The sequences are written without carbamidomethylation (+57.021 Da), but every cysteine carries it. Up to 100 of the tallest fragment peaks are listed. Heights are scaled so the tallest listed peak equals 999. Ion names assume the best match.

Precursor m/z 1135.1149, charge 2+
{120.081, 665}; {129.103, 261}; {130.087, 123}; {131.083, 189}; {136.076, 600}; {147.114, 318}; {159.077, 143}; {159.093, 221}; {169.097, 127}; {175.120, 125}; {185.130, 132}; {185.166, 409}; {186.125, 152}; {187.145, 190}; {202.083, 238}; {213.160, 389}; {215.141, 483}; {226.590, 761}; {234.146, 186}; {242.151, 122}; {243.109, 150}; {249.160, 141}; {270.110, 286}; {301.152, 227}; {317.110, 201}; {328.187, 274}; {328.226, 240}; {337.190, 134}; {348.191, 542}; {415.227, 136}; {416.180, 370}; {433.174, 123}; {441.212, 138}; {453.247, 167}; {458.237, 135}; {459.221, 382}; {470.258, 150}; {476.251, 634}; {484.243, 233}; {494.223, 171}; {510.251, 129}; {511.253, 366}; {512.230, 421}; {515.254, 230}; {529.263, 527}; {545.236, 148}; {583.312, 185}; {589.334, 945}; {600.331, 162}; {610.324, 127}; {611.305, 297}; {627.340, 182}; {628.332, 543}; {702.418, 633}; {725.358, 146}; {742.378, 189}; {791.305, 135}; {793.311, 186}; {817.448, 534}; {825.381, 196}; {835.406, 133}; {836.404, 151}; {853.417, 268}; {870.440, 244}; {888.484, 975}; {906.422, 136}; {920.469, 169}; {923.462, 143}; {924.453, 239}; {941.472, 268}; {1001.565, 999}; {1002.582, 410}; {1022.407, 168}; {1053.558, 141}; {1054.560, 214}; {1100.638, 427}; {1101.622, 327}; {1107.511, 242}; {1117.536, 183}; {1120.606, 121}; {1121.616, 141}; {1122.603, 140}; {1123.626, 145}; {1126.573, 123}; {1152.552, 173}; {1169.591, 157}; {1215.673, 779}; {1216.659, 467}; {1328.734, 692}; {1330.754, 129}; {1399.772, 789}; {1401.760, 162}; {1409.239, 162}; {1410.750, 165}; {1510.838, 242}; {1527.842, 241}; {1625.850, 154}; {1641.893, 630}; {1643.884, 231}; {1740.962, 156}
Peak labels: 129.103 y1-H2O; 130.087 y1-NH3; 147.114 y1; 185.130 internal-AL; 185.166 a2; 202.083 internal-SN; 213.160 b2; 234.146 y2; 242.151 internal-LQ; 243.109 internal-NQ; 301.152 internal-SNV; 317.110 internal-DSN; 328.187 b3; 348.191 y3; 415.227 b4; 416.180 internal-DSNV; 458.237 y4-H2O; 459.221 y4-NH3; 476.251 y4; 511.253 b5-H2O; 512.230 b5-NH3; 529.263 b5; 589.334 y5; 610.324 b6-H2O; 611.305 b6-NH3; 628.332 b6; 702.418 y6; 725.358 b7-NH3; 742.378 b7; 817.448 y7; 853.417 b8-NH3; 870.440 b8; 888.484 y8; 923.462 b9-H2O; 924.453 b9-NH3; 941.472 b9; 1001.565 y9; 1054.560 b10; 1100.638 y10; 1152.552 b11-NH3; 1169.591 b11; 1215.673 y11; 1328.734 y12; 1399.772 y13; 1510.838 y14-NH3; 1527.842 y14; 1641.893 y15; 1740.962 y16
Best hit: VLDSNVNQALDVLADILQNSK, 0.99
Cleavages seen: 19 of 20
Measured neutral mass: 2268.215 Da

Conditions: The sample originates from Arabidopsis thaliana. Conditions of this sample: strain: Col-0; genotype: wild type; treatment: 15N metabolic labelling. Proteolysis was carried out with trypsin. MS2 spectra: HCD, acquired on Orbitrap Exploris 240.